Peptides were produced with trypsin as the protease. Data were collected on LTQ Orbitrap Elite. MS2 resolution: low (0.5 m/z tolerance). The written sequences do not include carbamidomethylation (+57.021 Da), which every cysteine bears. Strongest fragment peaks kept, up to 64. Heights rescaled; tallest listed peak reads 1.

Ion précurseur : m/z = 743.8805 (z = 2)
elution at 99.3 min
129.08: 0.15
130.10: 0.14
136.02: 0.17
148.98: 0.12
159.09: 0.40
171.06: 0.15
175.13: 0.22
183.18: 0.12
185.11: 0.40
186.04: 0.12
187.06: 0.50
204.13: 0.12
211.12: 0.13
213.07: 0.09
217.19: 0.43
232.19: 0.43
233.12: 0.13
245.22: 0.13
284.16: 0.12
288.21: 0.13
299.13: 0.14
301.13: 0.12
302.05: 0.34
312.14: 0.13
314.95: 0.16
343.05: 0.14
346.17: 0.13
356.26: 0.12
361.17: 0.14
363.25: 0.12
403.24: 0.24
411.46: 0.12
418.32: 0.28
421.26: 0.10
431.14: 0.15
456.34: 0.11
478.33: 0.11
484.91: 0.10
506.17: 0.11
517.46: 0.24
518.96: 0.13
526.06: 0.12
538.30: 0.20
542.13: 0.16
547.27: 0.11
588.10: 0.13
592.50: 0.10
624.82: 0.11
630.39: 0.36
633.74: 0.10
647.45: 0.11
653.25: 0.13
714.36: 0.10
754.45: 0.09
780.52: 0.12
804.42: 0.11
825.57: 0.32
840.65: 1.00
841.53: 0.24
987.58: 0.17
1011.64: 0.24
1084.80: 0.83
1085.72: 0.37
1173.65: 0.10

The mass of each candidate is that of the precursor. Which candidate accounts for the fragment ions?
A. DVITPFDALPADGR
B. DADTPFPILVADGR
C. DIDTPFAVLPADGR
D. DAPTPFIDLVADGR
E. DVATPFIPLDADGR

Chosen: B (DADTPFPILVADGR).

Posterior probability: 99%
Peak labels: 159.09 a(2)+, 175.13 y(1)+, 187.06 b(2)+, 232.19 y(2)+, 284.16 b(3)-H2O+, 302.05 b(3)+, 403.24 b(4)+, 418.32 y(4)+, 517.46 y(5)+, 630.39 y(6)+, 647.45 b(6)+, 840.65 y(8)+, 841.53 y(8)+ 13C, 987.58 y(9)+, 1084.80 y(10)+, 1085.72 y(10)+ 13C